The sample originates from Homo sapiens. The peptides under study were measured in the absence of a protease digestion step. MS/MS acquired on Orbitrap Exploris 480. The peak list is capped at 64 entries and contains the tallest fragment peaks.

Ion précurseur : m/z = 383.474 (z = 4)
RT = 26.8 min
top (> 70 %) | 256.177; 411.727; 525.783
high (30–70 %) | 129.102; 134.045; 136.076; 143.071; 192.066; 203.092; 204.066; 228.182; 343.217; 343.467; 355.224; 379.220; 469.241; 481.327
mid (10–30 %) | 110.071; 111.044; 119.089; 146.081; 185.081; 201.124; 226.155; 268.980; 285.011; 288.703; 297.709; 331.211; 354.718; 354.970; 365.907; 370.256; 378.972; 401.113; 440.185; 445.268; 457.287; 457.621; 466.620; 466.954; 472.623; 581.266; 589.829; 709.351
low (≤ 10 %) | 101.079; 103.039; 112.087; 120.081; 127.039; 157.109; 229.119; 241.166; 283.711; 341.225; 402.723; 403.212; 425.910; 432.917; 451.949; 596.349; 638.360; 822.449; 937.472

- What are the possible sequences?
  1. RVPKLDLKRQYD, almost certain, 99%

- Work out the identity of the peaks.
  {"112.087": "Imm-R-NH3", "120.081": "b2-NH3++", "134.045": "y1", "136.076": "Imm-Y", "201.124": "LD-CO internal", "226.155": "PK internal", "228.182": "a2", "229.119": "LD internal", "241.166": "b4++", "256.177": "b2", "288.703": "b5-H2O++", "297.709": "b5++", "355.224": "b6++", "378.972": "precursor-H2O++++", "379.220": "precursor-NH3++++", "402.723": "y6-H2O++", "403.212": "y6-NH3++", "411.727": "y6++", "425.910": "y10+++", "466.620": "b11+++", "466.954": "b11+++ iso1", "469.241": "y7++", "481.327": "b4", "525.783": "y8++", "581.266": "y4", "589.829": "y9++", "638.360": "y10++", "709.351": "y5", "822.449": "y6", "937.472": "y7"}

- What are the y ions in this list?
  y1, y4, y5, y6, y7, y8, y9 and y10.

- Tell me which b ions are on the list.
  b2, b4, b5, b6 and b11.

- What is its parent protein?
  Secretogranin-1 (CHGB, P05060), residues 591 to 602.

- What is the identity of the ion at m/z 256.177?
  That peak, m/z 256.177, is b2: the first 2 residues (RV), charge 1+.